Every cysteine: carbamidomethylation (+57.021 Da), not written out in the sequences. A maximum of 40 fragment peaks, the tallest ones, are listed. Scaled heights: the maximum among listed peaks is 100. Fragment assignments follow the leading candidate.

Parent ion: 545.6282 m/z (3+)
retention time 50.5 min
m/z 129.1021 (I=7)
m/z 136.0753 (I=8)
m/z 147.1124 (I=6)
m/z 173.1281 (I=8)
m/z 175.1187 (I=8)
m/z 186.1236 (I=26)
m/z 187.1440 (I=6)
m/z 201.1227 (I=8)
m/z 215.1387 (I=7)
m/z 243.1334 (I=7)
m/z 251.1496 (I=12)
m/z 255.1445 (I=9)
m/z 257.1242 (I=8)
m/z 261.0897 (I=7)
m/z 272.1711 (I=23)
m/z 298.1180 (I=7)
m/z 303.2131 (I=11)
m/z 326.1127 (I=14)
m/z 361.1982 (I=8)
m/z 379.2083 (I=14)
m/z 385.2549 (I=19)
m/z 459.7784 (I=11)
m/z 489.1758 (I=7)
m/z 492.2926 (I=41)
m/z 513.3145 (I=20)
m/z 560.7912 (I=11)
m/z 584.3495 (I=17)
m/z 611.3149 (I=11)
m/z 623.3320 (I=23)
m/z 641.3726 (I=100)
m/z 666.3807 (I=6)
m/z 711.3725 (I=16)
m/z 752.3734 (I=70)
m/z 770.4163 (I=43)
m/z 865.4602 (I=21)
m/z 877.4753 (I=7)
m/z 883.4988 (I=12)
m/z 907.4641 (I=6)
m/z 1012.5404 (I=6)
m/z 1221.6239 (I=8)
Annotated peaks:
mz,ion
641.3726,y6+
752.3734,b6+
770.4163,y7+
492.2926,b4+
623.3320,b5+
272.1711,y2+
865.4602,b7+
513.3145,y4+
385.2549,y3+
584.3495,y5+
379.2083,b3+
251.1496,b2+
883.4988,y8+
255.1445,y2-NH3+
175.1187,y1+
257.1242,internal GAQ
361.1982,b3-H2O+
215.1387,internal EL-CO
261.0897,internal ME
243.1334,internal EL
1012.5404,y9+
Peptide: HLQIMELEGAQLPR (99%)
Mods: none
Chemical formula: C71H119N21O21S
Calculated mass: 1633.8610 Da
Bond coverage: 12 of 13
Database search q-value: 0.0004
Protein's organism: Escherichia coli
Precursor neutral mass: 1633.863 Da
Order not shown by the fragments: H1-L2

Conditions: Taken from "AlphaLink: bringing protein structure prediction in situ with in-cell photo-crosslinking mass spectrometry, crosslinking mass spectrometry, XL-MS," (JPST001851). Sample organism: Escherichia coli. Photo-leucine labelled E. coli UV-crosslinked in cells; membrane enrichment, SDS-PAGE in-gel trypsin digestion, SCX then SEC fractionation; C18 nanoLC on Orbitrap Fusion Lumos, DDA, decision-tree HCD, Orbitrap MS2. Recorded for this sample: run type: fraction series; strain: K12; material: cells; treatment: photo-leucine labelling and in-cell UV crosslinking; dose: 0.75 mM photo-leucine; time: 22 h growth; medium: M9 minimal medium with 0.2% glucose; extract: membrane fraction, crosslinked peptides enriched by SCX and SEC; fraction: SCX20_SEC10. The proteins had been digested by trypsin. The mass spectrometer was Orbitrap Fusion Lumos.